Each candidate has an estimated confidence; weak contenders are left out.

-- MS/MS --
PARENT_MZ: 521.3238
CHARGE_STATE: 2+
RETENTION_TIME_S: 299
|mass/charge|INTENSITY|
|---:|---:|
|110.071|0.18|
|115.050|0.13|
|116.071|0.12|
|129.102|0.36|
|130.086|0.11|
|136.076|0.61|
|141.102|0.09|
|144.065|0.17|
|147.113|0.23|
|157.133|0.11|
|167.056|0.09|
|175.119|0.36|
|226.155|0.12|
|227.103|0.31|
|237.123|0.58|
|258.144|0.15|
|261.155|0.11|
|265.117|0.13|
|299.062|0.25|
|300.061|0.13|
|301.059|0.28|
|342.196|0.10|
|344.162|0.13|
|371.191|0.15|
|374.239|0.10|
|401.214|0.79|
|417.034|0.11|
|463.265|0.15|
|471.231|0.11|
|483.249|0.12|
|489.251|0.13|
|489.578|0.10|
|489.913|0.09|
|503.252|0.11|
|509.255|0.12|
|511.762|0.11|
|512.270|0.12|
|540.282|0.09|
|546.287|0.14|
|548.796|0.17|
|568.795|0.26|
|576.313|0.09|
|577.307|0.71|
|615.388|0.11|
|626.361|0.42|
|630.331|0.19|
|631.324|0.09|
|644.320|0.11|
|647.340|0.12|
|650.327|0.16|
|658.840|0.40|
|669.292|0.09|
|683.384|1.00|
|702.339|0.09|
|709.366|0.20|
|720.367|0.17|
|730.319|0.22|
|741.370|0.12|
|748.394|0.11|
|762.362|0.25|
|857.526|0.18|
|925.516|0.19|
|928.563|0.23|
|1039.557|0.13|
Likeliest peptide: IAK[GG]QIVQK - 90%
Modifications: a diglycine remnant of ubiquitin on K3
Formula: C46H84N14O13
Precursor error: -1.1 ppm
Bond coverage: 5 of 7
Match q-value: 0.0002
Source protein: Ubiquitin-conjugating enzyme E2 G2 (Ube2g2, P60605)
Protein's organism: Mus musculus
Measured neutral mass: 1040.633 Da
Assignments:
mz,ion
129.102,y1-H2O
147.113,y1
928.563,y7
857.526,y6
258.144,y2-NH3
130.086,y1-NH3
157.133,a2
615.388,y5
374.239,y3

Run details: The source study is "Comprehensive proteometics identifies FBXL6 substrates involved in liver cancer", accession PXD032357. Sample: Mus musculus. Recorded for this sample: material: liver tissue; health: hepatocellular carcinoma. The digest was prepared with trypsin. Fragmentation was carried out by HCD, with Orbitrap Fusion as the instrument.